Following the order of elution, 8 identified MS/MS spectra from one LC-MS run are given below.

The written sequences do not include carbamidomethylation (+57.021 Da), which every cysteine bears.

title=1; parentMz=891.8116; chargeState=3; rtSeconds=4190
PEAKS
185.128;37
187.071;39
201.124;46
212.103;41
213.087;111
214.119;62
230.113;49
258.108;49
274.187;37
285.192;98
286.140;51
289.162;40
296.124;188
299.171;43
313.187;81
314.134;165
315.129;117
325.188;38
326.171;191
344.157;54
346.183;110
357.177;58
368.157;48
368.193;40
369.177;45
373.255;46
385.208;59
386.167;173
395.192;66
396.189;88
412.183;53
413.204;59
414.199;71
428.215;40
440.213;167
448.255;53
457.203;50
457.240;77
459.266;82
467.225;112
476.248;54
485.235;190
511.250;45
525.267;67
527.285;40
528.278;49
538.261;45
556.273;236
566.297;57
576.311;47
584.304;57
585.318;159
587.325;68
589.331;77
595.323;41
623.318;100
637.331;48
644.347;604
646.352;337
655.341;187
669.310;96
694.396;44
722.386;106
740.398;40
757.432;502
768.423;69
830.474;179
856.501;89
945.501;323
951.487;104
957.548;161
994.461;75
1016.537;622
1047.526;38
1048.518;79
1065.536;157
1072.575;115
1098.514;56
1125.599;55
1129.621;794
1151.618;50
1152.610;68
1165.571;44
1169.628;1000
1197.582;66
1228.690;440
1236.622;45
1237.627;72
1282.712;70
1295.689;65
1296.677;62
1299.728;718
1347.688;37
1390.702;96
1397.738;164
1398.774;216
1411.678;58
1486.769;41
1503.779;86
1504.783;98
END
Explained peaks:
  289.162 y2
  346.183 y3
  459.266 y4
  587.325 y5
  644.347 y6
  757.432 y7
  856.501 y8
  957.548 y9
  1072.575 y10
  1169.628 y11
  585.318 y11^2
  1282.712 y12
  1397.738 y13
  214.119 b3
  313.187 b4
  476.248 b5
  623.318 b6
  722.386 b7
  951.487 b9
  1065.536 b10
  1390.702 b13
  1503.779 b14
  740.398 y7-NH3
  528.278 y10-NH3^2
  1151.618 y11-H2O
  1152.610 y11-NH3
  576.311 y11-H2O^2
  1016.537 y19-H2O^2
  1047.526 b10-H2O
  1048.518 b10-NH3
  1486.769 b14-NH3
  285.192 a4
  448.255 a5
  595.323 a6
  694.396 a7
  296.124 internal PDT-H2O
  299.171 internal LGQ
  314.134 internal PDT
  325.188 internal NPI
  326.171 internal PID
  344.157 internal TQN
  413.204 internal PDTV
  440.213 internal NPID
  467.225 internal GVYF
  1504.783 b14 isotope
Candidate peptides:
1. GVGVYFVTQNPIDIPDTVLGQLGNR at M+1 (very high)
Theoretical neutral mass: 2671.3970 Da; Matched intensity: 50%; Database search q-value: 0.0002; From protein: DUF853 domain-containing protein (H16_A0917, Q0KD58)

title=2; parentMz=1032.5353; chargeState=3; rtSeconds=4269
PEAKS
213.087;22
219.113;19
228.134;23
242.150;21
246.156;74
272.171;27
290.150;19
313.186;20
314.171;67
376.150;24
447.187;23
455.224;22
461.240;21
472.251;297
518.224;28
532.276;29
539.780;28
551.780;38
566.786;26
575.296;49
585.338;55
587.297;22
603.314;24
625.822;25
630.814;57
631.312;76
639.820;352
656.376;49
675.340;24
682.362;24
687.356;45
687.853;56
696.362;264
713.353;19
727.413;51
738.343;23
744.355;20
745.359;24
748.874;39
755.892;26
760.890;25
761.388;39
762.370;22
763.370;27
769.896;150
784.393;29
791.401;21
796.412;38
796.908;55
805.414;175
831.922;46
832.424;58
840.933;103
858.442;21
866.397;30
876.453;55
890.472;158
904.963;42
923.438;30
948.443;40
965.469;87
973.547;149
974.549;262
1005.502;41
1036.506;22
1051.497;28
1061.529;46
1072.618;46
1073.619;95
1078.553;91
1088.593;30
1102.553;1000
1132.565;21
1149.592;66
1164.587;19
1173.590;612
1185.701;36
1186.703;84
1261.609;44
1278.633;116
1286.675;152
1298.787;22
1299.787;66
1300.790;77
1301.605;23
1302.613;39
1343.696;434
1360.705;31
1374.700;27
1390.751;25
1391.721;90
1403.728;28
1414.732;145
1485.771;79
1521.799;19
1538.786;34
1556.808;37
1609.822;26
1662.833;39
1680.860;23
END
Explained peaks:
  246.156 y2
  472.251 y4
  585.338 y5
  656.376 y6
  727.413 y7
  890.472 y8
  1005.502 y9
  1102.553 y10
  551.780 y10^2
  1173.590 y11
  587.297 y11^2
  1286.675 y12
  1343.696 y13
  1414.732 y14
  1485.771 y15
  1556.808 y16
  228.134 b2
  866.397 b8
  965.469 b9
  1078.553 b10
  539.780 b10^2
  1149.592 b11
  575.296 b11^2
  1278.633 b12
  639.820 b12^2
  1391.721 b13
  696.362 b13^2
  1538.786 b14
  769.896 b14^2
  1609.822 b15
  805.414 b15^2
  1680.860 b16
  840.933 b16^2
  876.453 b17^2
  904.963 b18^2
  1360.705 b27^2
  455.224 y4-NH3
  948.443 b9-NH3
  1061.529 b10-NH3
  1132.565 b11-NH3
  566.786 b11-NH3^2
  1261.609 b12-NH3
  630.814 b12-H2O^2
  631.312 b12-NH3^2
  1374.700 b13-NH3
  687.356 b13-H2O^2
  687.853 b13-NH3^2
  760.890 b14-H2O^2
  761.388 b14-NH3^2
  796.412 b15-H2O^2
  796.908 b15-NH3^2
  831.922 b16-H2O^2
  832.424 b16-NH3^2
  213.087 internal PD
  219.113 internal FA
  242.150 internal AGI
  290.150 internal FAA
  313.186 internal AAGI
  314.171 internal IAE
  376.150 internal PDY
  447.187 internal APDY
  461.240 internal AELF
  518.224 internal PDYAA
Candidate peptides:
1. QVSDVHEAVIAELFAAAGIAPDYAALPEAR at M+1 (very high)
Theoretical neutral mass: 3093.5771 Da; Matched intensity: 80%; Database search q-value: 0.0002; From protein: Phosphoenolpyruvate carboxylase (ppc, Q0K7M4)

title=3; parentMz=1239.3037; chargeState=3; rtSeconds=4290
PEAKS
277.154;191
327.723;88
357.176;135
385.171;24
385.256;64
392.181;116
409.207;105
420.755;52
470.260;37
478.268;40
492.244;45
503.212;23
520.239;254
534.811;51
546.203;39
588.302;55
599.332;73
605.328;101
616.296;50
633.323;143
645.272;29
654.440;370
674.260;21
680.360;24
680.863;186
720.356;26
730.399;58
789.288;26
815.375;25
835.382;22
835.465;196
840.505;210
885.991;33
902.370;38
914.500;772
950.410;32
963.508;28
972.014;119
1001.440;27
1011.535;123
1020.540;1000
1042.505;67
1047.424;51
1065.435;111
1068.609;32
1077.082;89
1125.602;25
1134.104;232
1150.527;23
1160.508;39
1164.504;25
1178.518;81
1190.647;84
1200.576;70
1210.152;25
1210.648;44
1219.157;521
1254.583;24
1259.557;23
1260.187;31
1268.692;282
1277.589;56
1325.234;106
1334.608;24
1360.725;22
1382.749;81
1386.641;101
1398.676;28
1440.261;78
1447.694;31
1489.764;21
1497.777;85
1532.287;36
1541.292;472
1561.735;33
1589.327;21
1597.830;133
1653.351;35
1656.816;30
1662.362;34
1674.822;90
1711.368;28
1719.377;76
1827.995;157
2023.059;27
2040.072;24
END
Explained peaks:
  385.256 y3
  654.440 y5
  327.723 y5^2
  840.505 y7
  420.755 y7^2
  478.268 y8^2
  1068.609 y9
  534.811 y9^2
  599.332 y10^2
  1360.725 y11
  680.863 y11^2
  730.399 y12^2
  835.465 y14^2
  885.991 y15^2
  1827.995 y16
  914.500 y16^2
  972.014 y17^2
  2040.072 y18
  1020.540 y18^2
  1077.082 y19^2
  1134.104 y20^2
  1190.647 y21^2
  1219.157 y22^2
  1268.692 y23^2
  1325.234 y24^2
  1382.749 y25^2
  1440.261 y26^2
  1497.777 y27^2
  1541.292 y28^2
  1597.830 y29^2
  1719.377 y31^2
  277.154 b2
  392.181 b3
  520.239 b4
  633.323 b5
  720.356 b6
  835.382 b7
  950.410 b8
  1065.435 b9
  1178.518 b10
  1277.589 b11
  1334.608 b12
  1447.694 b13
  1561.735 b14
  1674.822 b15
  963.508 y17-NH3^2
  2023.059 y18-NH3
  1011.535 y18-H2O^2
  1210.152 y22-H2O^2
  1210.648 y22-NH3^2
  1260.187 y23-NH3^2
  1532.287 y28-H2O^2
  1589.327 y29-NH3^2
  1653.351 y30-NH3^2
  503.212 b4-NH3
  616.296 b5-NH3
  1047.424 b9-H2O
  1160.508 b10-H2O
  1656.816 b15-H2O
  492.244 a4
  605.328 a5
  1150.527 a10
  357.176 internal LDQ
  470.260 internal LDQI
Candidate peptides:
1. YLDQISDDDIVGLNIPN(+0.98)GTPLVYELDADLRPLR at M+2 (high)
Theoretical neutral mass: 3712.8836 Da; Matched intensity: 90%; From protein: 2,3-bisphosphoglycerate-dependent phosphoglycerate mutase (gpmA, Q0KET8)

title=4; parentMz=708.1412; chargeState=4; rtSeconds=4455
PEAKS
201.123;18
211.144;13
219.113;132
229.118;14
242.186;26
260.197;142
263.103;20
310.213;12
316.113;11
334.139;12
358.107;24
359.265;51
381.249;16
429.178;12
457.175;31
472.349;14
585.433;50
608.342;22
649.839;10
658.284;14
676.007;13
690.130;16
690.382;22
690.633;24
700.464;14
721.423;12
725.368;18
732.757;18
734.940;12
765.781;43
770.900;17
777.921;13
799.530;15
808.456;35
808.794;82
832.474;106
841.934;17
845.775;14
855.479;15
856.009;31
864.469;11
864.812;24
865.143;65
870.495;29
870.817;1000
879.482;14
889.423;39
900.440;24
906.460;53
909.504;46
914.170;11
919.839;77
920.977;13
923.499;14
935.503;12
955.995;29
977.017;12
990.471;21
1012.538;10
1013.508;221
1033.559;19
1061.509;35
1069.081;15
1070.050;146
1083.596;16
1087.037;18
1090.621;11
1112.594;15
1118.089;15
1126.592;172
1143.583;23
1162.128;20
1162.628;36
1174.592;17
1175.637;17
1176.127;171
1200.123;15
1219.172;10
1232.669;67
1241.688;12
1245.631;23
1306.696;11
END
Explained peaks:
  260.197 y2
  359.265 y3
  472.349 y4
  585.433 y5
  700.464 y6
  799.530 y7
  734.940 y13^2
  856.009 y15^2
  732.757 y19^3
  765.781 y20^3
  808.794 y21^3
  832.474 y22^3
  870.817 y23^3
  919.839 y24^3
  690.130 y24^4
  219.113 b2
  334.139 b3
  242.186 y2-H2O
  906.460 b16-H2O^2
  201.123 internal VT
  229.118 internal EV
  263.103 internal FN(+0.98)
  316.113 internal N(+0.98)AE
  690.382 y24^4 isotope
  690.633 y24^4 2nd isotope
Candidate peptides:
1. AFN(+0.98)AEVTLRDIERLEAAEVDLLVLK at M+1 (high)
Theoretical neutral mass: 2827.5331 Da; Matched intensity: 53%; From protein: Large ribosomal subunit protein uL15 (rplO, Q0K638)

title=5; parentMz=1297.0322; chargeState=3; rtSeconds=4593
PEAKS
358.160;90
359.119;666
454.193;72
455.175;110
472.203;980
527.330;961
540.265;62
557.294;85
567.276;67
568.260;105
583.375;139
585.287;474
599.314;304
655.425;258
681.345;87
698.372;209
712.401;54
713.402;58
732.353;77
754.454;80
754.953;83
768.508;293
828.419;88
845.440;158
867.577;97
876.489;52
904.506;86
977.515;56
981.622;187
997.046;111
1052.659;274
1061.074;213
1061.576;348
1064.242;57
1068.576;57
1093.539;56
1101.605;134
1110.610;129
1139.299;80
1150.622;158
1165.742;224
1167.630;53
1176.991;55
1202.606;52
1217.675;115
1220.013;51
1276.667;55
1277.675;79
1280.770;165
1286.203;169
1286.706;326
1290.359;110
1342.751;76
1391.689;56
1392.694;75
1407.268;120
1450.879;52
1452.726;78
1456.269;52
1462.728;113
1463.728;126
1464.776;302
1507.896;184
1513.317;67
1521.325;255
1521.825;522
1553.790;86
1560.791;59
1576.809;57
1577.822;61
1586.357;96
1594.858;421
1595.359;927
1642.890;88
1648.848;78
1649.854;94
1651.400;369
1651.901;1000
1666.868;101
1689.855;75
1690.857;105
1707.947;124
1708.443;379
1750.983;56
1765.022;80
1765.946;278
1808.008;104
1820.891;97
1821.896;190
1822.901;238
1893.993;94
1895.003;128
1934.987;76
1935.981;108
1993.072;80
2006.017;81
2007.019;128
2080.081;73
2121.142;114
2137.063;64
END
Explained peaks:
  527.330 y5
  655.425 y6
  768.508 y7
  867.577 y8
  981.622 y9
  1052.659 y10
  1165.742 y11
  583.375 y11^2
  1280.770 y12
  1450.879 y14
  1507.896 y15
  754.454 y15^2
  1750.983 y18
  1808.008 y19
  904.506 y19^2
  1993.072 y21
  997.046 y21^2
  2121.142 y23
  1061.074 y23^2
  1110.610 y24^2
  1217.675 y26^2
  1286.203 y27^2
  1342.751 y28^2
  1407.268 y29^2
  1464.776 y30^2
  1521.325 y31^2
  1594.858 y32^2
  1651.400 y33^2
  1707.947 y34^2
  359.119 b3
  472.203 b4
  585.287 b5
  698.372 b6
  845.440 b7
  1452.726 b12
  1553.790 b13
  1666.868 b14
  1765.946 b15
  1893.993 b17
  1101.605 y24-H2O^2
  1456.269 y30-NH3^2
  1586.357 y32-NH3^2
  1642.890 y33-NH3^2
  454.193 b4-H2O
  455.175 b4-NH3
  567.276 b5-H2O
  568.260 b5-NH3
  681.345 b6-NH3
  828.419 b7-NH3
  1648.848 b14-H2O
  1649.854 b14-NH3
  557.294 a5
  1290.359 parent-NH3^3
  358.160 internal DEL
  754.953 y15^2 isotope
  1061.576 y23^2 isotope
  1286.706 y27^2 isotope
  1521.825 y31^2 isotope
  1595.359 y32^2 isotope
  1651.901 y33^2 isotope
  1708.443 y34^2 isotope
  1895.003 b17 isotope
Candidate peptides:
1. NDELILFIDELHTIVGAGQGGGEGGLDIANVLKPALAR at M+3 (very high)
Theoretical neutral mass: 3885.0636 Da; Matched intensity: 81%; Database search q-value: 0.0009; From protein: ATP-dependent Clp protease ATP-binding subunit (clpC2, Q0K1F3)

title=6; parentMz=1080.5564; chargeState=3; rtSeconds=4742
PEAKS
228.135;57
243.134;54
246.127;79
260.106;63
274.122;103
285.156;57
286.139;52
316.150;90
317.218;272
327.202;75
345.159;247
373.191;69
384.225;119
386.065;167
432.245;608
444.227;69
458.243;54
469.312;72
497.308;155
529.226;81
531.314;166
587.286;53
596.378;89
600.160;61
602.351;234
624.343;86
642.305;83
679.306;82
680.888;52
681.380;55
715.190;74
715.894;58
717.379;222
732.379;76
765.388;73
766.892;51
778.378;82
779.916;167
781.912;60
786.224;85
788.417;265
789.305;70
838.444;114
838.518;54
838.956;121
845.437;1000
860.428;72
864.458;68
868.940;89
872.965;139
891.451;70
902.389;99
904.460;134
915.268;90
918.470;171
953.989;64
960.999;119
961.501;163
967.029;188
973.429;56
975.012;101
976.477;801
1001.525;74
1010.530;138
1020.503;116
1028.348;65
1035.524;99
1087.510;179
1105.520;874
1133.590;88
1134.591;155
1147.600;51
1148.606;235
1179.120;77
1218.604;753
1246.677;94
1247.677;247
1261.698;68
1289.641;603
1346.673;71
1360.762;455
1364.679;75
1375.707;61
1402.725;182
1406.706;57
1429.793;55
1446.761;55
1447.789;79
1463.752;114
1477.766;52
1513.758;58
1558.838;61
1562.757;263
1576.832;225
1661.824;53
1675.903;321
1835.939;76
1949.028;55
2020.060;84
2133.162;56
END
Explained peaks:
  317.218 y3
  432.245 y4
  531.314 y5
  602.351 y6
  717.379 y7
  788.417 y8
  845.437 y9
  976.477 y10
  1105.520 y11
  1218.604 y12
  1289.641 y13
  1402.725 y14
  1562.757 y15
  1661.824 y16
  327.202 b4
  384.225 b5
  497.308 b6
  596.378 b7
  1134.591 b13
  1247.677 b14
  624.343 b14^2
  1360.762 b15
  680.888 b15^2
  1447.789 b16
  1576.832 b17
  1675.903 b18
  1835.939 b19
  918.470 b19^2
  1949.028 b20
  975.012 b20^2
  2020.060 b21
  1010.530 b21^2
  1087.510 y11-H2O
  1429.793 b16-H2O
  779.916 b17-H2O^2
  1001.525 b21-H2O^2
  469.312 a6
  228.135 internal IGG
  243.134 internal IE
  246.127 internal CL-CO
  260.106 internal VC
  274.122 internal CL
  285.156 internal IGGG
  286.139 internal GDL
  316.150 internal SEV
  345.159 internal CLA
  373.191 internal VCL
  444.227 internal VCLA
  458.243 internal CLAI
Candidate peptides:
1. VIGGGIVGTHAGDLISEVCLAIEMGADAVDIGK at M+2 (very high)
Theoretical neutral mass: 3236.6421 Da; Matched intensity: 70%; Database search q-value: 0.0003; From protein: Dihydrolipoyl dehydrogenase (pdhL, Q0KBV8)

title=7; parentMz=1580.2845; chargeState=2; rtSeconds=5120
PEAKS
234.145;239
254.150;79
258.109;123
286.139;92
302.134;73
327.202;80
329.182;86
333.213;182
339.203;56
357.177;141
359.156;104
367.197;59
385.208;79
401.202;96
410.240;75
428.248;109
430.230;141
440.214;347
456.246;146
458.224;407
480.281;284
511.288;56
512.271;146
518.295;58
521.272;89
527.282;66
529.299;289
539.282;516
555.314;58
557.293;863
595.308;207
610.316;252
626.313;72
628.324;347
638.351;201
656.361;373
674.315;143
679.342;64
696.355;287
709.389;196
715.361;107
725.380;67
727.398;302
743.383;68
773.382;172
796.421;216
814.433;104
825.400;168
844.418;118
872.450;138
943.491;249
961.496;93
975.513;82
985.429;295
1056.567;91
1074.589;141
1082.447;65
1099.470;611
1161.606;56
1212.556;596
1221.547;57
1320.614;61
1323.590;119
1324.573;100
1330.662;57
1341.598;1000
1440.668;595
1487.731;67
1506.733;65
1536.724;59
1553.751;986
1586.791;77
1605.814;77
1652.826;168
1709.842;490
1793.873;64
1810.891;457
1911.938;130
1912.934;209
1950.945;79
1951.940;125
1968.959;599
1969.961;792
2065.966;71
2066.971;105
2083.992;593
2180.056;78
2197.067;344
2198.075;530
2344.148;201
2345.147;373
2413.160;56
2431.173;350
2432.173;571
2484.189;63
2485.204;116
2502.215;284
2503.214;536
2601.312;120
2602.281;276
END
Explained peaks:
  234.145 y2
  333.213 y3
  480.281 y4
  595.308 y5
  696.355 y6
  825.400 y7
  985.429 y8
  1099.470 y9
  1212.556 y10
  1341.598 y11
  1440.668 y12
  1553.751 y13
  1652.826 y14
  1709.842 y15
  1810.891 y16
  1911.938 y17
  1968.959 y18
  2083.992 y19
  2197.067 y20
  2344.148 y21
  2431.173 y22
  2502.215 y23
  401.202 b4
  458.224 b5
  557.293 b6
  656.361 b7
  727.398 b8
  814.433 b9
  961.496 b10
  1074.589 b11
  1082.447 y9-NH3
  1323.590 y11-H2O
  1324.573 y11-NH3
  1536.724 y13-NH3
  1793.873 y16-NH3
  1950.945 y18-H2O
  1951.940 y18-NH3
  2065.966 y19-H2O
  2066.971 y19-NH3
  2180.056 y20-NH3
  2413.160 y22-H2O
  2484.189 y23-H2O
  254.150 b3-H2O
  440.214 b5-H2O
  539.282 b6-H2O
  638.351 b7-H2O
  709.389 b8-H2O
  796.421 b9-H2O
  943.491 b10-H2O
  1056.567 b11-H2O
  1487.731 b16-H2O
  430.230 a5
  529.299 a6
  258.109 internal AEG
  286.139 internal EGV
  302.134 internal TAE
  327.202 internal GVVA
  357.177 internal ELN
  359.156 internal TAEG
  385.208 internal EGVV
  456.246 internal VELN
  1912.934 y17 isotope
  1969.961 y18 isotope
  2198.075 y20 isotope
  2345.147 y21 isotope
  2432.173 y22 isotope
  2485.204 y23-H2O isotope
  2503.214 y23 isotope
Candidate peptides:
1. VTAEGVVASFIDGTTGVLVELNCETDFVSK at M+2 (very high)
Theoretical neutral mass: 3156.5537 Da; Matched intensity: 85%; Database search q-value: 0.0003; From protein: Elongation factor Ts (tsf, Q0KA17)

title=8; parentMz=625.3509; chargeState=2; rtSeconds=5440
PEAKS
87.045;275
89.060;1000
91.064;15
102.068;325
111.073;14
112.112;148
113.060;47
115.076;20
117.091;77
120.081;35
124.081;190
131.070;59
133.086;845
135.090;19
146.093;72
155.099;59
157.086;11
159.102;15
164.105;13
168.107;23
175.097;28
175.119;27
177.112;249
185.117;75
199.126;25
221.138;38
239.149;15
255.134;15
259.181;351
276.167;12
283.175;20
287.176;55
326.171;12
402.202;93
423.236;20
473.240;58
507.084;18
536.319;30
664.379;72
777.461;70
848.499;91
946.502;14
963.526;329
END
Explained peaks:
  175.119 y1
  276.167 y2
  423.236 y3
  536.319 y4
  664.379 y5
  777.461 y6
  848.499 y7
  963.526 y8
  287.176 b2
  402.202 b3
  473.240 b4
  946.502 y8-NH3
  259.181 a2
  120.081 F immonium
Candidate peptides:
1. (+26.02)-FLDALQLFTR (high)
Theoretical neutral mass: 1248.6867 Da; Matched intensity: 25%; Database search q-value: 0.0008; From protein: Aminotransferase class I/II-fold pyridoxal phosphate-dependent enzyme (metY2, Q0JZ13)

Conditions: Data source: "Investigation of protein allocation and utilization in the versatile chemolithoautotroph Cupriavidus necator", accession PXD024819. Sample from Cupriavidus necator H16. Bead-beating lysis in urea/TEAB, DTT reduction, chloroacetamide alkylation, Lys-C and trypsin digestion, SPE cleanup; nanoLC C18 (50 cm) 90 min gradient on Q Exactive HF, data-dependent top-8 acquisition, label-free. Digestion protease: trypsin. Fragmentation by HCD; spectra measured on Q Exactive HF.